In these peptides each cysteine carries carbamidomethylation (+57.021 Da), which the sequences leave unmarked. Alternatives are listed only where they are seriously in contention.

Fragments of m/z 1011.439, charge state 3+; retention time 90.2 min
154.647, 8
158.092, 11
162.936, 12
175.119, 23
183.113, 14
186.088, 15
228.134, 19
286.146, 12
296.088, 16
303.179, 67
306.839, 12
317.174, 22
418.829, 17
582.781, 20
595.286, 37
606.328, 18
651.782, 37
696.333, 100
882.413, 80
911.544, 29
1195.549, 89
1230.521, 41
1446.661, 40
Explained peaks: 175.119 [y_1 +R]; 303.179 [y_2 +Q]; 595.286 [y_4 +YE]; 696.333 [y_5 +T]; 882.413 [y_6 +W]; 1195.549 [y_9 +GQQ]; 228.134 [b_2 +LN]; 1230.521 [b_10]; 158.092 [y_1-NH3]; 186.088 [internal GQ]
Putative IDs:
1) LNWDDRSNNDLEDSYGQQWTYEQR	90%
Calculated monoisotopic mass: 3031.2969 Da
Matched intensity: 65%
Bond coverage: 8 of 23
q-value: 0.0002
Stretches of unproven order: L1-N2, W3-D10, L11-Y15, G16-Q18, Y21-E22

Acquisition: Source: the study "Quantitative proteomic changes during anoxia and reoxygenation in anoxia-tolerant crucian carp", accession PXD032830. Sample details: organism: Carassius carassius. Digest: trypsin. Recorded on Q Exactive.